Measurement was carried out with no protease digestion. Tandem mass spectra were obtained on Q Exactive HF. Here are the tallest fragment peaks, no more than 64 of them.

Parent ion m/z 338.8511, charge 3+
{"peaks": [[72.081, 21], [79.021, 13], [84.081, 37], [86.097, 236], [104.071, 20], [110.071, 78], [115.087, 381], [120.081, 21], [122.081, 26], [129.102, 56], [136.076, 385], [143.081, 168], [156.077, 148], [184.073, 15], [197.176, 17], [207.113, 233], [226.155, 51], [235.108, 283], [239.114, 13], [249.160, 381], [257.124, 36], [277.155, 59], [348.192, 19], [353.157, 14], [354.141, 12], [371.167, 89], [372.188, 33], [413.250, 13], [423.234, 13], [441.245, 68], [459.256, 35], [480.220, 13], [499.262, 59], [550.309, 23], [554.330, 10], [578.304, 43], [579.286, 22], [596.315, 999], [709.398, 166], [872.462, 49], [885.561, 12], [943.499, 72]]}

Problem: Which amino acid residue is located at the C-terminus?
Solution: H, that is, histidine.

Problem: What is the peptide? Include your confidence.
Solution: AAYLPKNTH (0.99)

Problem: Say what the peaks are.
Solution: 84.081 imm. K-17, 86.097 imm. L/I, 110.071 imm. H, 115.087 a2, 136.076 imm. Y, 143.081 b2, 156.077 y1, 207.113 internal-AY-28, 226.155 internal-PK, 235.108 internal-AY, 239.114 y2-18, 249.160 internal-YL-28, 257.124 y2, 277.155 internal-YL, 348.192 internal-AYL, 353.157 y3-18, 354.141 y3-17, 371.167 y3, 441.245 internal-PKNT, 499.262 y4, 578.304 y5-18, 579.286 y5-17, 596.315 y5, 709.398 y6, 872.462 y7, 943.499 y8

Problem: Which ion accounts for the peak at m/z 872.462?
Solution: The ion y7 accounts for m/z 872.462: the last 7 residues (YLPKNTH), charge 1+.